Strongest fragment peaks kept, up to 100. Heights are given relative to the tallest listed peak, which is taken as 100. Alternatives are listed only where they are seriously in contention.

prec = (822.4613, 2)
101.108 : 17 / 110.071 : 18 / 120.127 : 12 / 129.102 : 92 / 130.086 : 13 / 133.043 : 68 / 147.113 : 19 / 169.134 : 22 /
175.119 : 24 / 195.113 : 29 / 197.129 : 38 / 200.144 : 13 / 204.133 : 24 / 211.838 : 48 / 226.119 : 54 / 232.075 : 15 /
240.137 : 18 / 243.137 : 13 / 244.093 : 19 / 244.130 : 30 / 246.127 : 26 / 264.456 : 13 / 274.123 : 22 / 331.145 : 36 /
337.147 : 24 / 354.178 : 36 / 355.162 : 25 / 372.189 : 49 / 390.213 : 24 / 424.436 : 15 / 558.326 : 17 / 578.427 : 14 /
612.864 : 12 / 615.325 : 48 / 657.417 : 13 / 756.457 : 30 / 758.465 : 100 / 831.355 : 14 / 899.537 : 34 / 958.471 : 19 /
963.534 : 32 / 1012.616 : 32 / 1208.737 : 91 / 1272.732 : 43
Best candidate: KDQPVIGM[Oxidation]TILSGLR (probable, 90%)
Theoretical neutral mass: 1642.9076 Da | Precursor mass error: +0.3 ppm | Cleavages seen: 4 of 14 | From protein: DUF2147 domain-containing protein (H16_A3181, Q0K6W5) | Protein positions: 85-99 | Organism: Cupriavidus necator | Measured neutral mass: 1642.908 Da
Fragment matches: 101.108 = a1, 175.119 = y1, 226.119 = b2-H2O, 244.130 = b2, 354.178 = b3-H2O, 355.162 = b3-NH3, 372.189 = b3, 899.537 = y9-CH4SO, 963.534 = y9, 1012.616 = y10-CH4SO, 1208.737 = y12-CH4SO, 1272.732 = y12

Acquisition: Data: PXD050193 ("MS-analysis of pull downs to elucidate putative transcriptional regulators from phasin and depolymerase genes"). Biological source: Cupriavidus necator H16. The sample: strain: Re2058/pCB113 (derived from H16); material: promoter pull-down eluate from crude protein extract; medium: mineral salts medium with canola oil and urea; treatment: promoter DNA pull-down. Peptides were generated by digestion with trypsin. MS instrument: Q Exactive HF. Processing: isotope clusters collapsed and converted to charge 1; other peaks left as measured.